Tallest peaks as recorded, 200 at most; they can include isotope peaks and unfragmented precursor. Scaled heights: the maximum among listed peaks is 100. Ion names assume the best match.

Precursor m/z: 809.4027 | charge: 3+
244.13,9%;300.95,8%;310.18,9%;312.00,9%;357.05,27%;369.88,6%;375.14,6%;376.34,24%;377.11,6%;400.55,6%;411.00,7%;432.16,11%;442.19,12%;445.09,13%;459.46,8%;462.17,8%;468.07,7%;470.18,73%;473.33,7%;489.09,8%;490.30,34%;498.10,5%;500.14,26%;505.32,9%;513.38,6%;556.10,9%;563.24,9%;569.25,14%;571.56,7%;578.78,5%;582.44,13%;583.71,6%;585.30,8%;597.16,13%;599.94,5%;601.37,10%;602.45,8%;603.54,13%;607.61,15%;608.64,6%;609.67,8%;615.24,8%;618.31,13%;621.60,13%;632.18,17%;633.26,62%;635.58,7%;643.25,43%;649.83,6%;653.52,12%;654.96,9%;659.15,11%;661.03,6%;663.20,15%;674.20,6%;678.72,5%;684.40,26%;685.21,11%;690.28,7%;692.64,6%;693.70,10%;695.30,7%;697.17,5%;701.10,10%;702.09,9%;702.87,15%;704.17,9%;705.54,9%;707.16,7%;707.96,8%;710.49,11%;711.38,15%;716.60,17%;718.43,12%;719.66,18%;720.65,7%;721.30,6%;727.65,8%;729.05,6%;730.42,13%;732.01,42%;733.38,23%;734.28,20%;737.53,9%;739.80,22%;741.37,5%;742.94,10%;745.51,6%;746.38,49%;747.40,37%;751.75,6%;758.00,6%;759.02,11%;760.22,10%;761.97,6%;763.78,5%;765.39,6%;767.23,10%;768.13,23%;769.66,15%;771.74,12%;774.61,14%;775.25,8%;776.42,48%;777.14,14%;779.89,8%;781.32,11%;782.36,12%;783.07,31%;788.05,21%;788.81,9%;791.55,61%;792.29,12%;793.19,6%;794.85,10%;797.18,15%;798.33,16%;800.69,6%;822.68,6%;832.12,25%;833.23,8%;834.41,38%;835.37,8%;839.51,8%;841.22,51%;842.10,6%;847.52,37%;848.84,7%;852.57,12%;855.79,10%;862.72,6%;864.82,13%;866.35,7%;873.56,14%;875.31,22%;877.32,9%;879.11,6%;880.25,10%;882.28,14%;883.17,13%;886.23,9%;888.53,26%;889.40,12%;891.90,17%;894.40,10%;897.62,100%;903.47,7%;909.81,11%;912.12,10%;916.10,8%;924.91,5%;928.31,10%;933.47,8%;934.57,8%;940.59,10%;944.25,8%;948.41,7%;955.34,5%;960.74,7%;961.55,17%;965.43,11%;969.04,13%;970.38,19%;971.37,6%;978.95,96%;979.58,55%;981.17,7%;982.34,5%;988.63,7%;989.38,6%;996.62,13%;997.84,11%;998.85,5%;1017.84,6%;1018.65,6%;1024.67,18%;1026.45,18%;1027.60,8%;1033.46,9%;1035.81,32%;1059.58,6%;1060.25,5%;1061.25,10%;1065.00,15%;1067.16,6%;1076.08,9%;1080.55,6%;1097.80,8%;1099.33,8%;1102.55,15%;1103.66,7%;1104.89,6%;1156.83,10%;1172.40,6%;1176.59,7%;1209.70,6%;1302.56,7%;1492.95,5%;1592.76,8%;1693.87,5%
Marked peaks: b3 357.05 | y1 376.34 | a4 442.19 | b4 470.18 | y2 490.30 | y3-NH3 601.37 | b5-H2O 615.24 | y3 618.31 | b5 633.26 | y4 733.38 | b6 746.38 | y11++ 776.42 | y5 834.41 | y5 isotope 835.37 | y12++ 841.22 | b14++ 847.52 | b7 875.31 | y13++ 897.62 | y6 933.47 | b16++ 969.04 | y14++ 978.95 | y15++ 1035.81 | y7 1080.55 | b9 1102.55 | b9 isotope 1103.66 | y8 1209.70 | b13 1592.76 | b14 1693.87
Likeliest peptide: [Acetyl]-ADQLYLENIDEFVTDQNK[TMT6plex]
P(correct): 0.99
Backbone bonds with an ion: 14 of 17; Organism: Homo sapiens; Precursor neutral mass: 2425.186 Da; Order taken from the database: A1-Q3, N8-I9

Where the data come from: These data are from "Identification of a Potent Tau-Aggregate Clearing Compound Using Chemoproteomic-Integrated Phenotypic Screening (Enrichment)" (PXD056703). The sample material stems from Homo sapiens. Peptides were produced with trypsin as the protease. Fragmentation by CID; spectra measured on Orbitrap Fusion Lumos. Fragments were measured at unit resolution, so match them within 0.5 m/z.